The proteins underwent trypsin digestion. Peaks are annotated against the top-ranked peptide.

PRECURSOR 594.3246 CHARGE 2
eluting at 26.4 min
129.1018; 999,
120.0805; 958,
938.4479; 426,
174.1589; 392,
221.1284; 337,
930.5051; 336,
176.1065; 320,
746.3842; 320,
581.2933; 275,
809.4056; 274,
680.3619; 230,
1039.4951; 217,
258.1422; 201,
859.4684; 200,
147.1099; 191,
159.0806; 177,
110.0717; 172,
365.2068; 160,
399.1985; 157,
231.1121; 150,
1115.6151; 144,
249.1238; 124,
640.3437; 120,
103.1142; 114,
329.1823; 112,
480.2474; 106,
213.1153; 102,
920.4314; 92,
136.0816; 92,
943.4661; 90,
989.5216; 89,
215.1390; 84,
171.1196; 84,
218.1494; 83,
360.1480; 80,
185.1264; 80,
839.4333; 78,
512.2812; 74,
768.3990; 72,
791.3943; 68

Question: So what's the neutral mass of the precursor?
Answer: 1186.635 Da. Working: subtract the proton mass 1.00728 from the m/z, then multiply by 2.

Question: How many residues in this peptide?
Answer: Residue count: 11.

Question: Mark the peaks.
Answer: 399.20 is y3 | 512.28 is y4 | 746.38 is y6 | 859.47 is y7 | 930.51 is y8 | 258.14 is b3 | 329.18 is b4 | 129.10 is y1-18 | 110.07 is imm(H) | 120.08 is imm(F)

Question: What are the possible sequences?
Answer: TGVAISFIHDK [99%]